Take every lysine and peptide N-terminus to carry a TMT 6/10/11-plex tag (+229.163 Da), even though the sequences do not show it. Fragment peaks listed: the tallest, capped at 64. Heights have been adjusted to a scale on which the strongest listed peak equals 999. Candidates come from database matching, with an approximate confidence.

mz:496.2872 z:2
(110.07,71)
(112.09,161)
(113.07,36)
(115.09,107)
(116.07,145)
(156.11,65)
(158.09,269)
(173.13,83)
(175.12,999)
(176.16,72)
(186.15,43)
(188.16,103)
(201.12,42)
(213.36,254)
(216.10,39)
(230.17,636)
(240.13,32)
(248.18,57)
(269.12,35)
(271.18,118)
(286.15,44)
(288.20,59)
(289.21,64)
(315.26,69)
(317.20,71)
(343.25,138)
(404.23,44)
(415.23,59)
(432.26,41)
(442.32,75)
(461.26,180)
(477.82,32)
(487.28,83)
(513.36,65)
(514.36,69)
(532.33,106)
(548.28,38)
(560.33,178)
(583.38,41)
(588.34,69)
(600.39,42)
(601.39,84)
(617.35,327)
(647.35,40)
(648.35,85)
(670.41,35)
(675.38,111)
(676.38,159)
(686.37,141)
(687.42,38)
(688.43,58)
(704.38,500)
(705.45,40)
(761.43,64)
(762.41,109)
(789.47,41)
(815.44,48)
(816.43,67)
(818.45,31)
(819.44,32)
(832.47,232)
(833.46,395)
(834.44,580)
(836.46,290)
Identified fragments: y1 at 175.12 | y2 at 288.20 | y4 at 432.26 | y6 at 588.34 | y7 at 675.38 | b1 at 317.20 | b2 at 404.23 | b3 at 461.26 | b4 at 560.33 | b5 at 617.35 | b6 at 704.38 | y1-NH3 at 158.09 | y2-NH3 at 271.18 | y4-NH3 at 415.23 | b6-H2O at 686.37 | a1 at 289.21 | a4 at 532.33 | a6 at 676.38 | precursor-H2O++ at 487.28 | immonium R-NH3 at 112.09 | cleaved tag at 230.17
Rank 1: SSGVGSIR - 0.99
Mass error: -6.3 ppm
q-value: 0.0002
Protein's organism: Equus caballus
Measured neutral mass: 990.560 Da
Stretches of unproven order: none

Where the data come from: Material from Equus caballus was analysed. Digestion enzyme: trypsin. Instrument: Q Exactive HF.